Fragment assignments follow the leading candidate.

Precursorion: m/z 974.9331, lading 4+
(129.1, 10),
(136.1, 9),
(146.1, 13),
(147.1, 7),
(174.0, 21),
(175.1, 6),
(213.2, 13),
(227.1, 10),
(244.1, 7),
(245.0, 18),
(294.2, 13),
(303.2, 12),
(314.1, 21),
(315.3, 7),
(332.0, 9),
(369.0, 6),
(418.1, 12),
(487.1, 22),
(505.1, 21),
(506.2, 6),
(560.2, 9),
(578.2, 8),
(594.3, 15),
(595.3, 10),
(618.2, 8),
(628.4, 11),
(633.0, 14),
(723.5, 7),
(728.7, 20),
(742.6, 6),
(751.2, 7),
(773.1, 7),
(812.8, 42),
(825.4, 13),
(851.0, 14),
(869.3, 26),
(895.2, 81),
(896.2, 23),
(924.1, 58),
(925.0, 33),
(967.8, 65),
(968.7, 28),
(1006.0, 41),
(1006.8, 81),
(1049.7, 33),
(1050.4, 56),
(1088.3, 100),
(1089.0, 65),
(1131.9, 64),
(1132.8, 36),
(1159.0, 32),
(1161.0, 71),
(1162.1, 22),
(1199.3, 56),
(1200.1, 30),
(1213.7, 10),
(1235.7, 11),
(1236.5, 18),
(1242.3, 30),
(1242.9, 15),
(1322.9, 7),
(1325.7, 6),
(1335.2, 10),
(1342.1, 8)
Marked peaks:
- y2+ +FK, 294.2
- y4+ +YH, 594.3
- y10++, 633.0
- y14++, 851.0
- y19++, 1159.0
- y19+++, 773.1
- y22++ +PLR, 1342.1
- y22+++, 895.2
- y23+++ +S, 924.1
- y24+++ +M, 967.8
- y25+++ +D, 1006.0
- y26+++ +M, 1049.7
- y27+++ +D, 1088.3
- y28+++ +M, 1131.9
- y30+++ +DS, 1199.3
- y31+++ +E, 1242.3
- b1+ +(+42.01)-M, 174.0
- b2+ +E, 303.2
- b3+ +D, 418.1
- b4+ +S, 505.1
- b6+ +MD, 751.2
- y1-H2O+, 129.1
- b4-H2O+, 487.1
- b5-H2O+, 618.2
- a1+, 146.1
- imm Y, 136.1
- b4+ 13C, 506.2
Assignment: (+42.01)-MEDSMDMDMSPLRPQNYLFGCELKADKDYHFK, confident, 99%
Modifications: acetylation on the N-terminus
Chemical formula: C169H254N42O54S5
Monoisotopic mass: 3895.7024 Da
Mass error: +0.2 ppm
Share of listed intensity explained: 50%
Bond coverage: 15 of 31
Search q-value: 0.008
From protein: Nucleophosmin (Npm1, Q61937)
Organism: Mus musculus
Measured neutral mass: 3895.703 Da
Residues whose order the peaks leave open: P11-R13, P14-L18, F19-E22, L23-D28, Y29-H30, F31-K32

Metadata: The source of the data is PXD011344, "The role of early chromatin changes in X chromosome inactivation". Biological source: Mus musculus. Sample details: strain: TX1072 female embryonic stem cell line or derived clone; material: embryonic stem cell nuclear extract; extract: anti-FLAG immunoprecipitation, on-bead digest. The protein sample was treated with trypsin for digestion. Measured on Orbitrap Fusion (HCD). MS2 resolution: low (0.5 m/z tolerance).